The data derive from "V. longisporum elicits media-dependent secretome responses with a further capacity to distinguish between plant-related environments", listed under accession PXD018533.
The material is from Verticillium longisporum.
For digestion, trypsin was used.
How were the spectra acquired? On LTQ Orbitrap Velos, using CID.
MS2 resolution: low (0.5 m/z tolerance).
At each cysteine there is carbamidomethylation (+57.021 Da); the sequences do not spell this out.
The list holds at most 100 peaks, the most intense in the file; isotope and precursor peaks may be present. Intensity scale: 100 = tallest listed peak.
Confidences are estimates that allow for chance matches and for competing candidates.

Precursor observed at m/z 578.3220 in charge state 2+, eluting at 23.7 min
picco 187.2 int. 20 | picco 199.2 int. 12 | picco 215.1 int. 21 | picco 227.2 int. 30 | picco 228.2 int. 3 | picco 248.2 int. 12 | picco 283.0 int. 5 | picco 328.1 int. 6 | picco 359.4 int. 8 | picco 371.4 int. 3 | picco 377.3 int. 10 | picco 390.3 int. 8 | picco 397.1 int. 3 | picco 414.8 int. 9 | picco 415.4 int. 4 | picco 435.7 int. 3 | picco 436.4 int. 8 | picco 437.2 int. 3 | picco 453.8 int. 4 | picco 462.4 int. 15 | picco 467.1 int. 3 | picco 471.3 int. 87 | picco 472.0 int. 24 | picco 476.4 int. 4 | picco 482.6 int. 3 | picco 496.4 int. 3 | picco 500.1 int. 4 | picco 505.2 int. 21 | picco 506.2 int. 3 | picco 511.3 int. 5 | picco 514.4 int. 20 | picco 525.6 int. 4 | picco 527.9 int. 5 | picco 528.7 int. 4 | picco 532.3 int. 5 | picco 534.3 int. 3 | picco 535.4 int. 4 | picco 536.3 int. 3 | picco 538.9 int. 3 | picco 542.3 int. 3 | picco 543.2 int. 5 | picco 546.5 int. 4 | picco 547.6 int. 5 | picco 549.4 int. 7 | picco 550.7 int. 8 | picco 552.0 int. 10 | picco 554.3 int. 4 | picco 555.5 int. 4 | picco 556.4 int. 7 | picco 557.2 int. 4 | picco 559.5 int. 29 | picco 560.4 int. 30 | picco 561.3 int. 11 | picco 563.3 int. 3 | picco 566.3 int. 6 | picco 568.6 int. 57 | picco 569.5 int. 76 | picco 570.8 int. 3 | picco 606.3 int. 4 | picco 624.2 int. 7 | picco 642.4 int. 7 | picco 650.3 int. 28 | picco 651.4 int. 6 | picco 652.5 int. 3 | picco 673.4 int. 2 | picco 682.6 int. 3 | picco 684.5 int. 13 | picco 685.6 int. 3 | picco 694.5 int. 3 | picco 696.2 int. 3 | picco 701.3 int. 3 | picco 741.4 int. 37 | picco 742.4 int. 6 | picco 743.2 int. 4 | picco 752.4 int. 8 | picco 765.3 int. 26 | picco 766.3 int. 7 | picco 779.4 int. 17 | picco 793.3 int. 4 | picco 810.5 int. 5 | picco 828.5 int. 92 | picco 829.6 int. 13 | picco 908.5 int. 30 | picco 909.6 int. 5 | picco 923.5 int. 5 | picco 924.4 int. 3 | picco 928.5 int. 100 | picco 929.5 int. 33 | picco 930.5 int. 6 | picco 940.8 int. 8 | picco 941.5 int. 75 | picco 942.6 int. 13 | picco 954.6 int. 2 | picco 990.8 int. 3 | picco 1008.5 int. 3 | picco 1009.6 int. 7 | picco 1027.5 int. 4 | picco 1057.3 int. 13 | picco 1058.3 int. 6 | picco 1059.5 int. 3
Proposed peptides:
- TLLSGGIHETK	0.99
Modified residues: none | Calculated monoisotopic mass: 1154.6295 Da | Mass error: -0.1 ppm | Bonds covered: 8 of 10 | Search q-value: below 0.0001 | Neutral mass: 1154.629 Da | Order taken from the database: T1-L2, G6-I7
Peak assignments: 187.2 a2, 215.1 b2, 248.2 y2, 377.3 y3, 390.3 b8²⁺, 414.8 y8²⁺, 462.4 y9-H2O²⁺, 471.3 y9²⁺, 511.3 b6-H2O, 514.4 y4, 569.5 precursor-H2O²⁺, 642.4 b7, 684.5 y6, 685.6 y6 13C, 741.4 y7, 742.4 y7 13C, 779.4 b8, 810.5 y8-H2O, 828.5 y8, 829.6 y8 13C, 908.5 b9, 909.6 b9 13C, 923.5 y9-H2O, 941.5 y9, 942.6 y9 13C, 1009.6 b10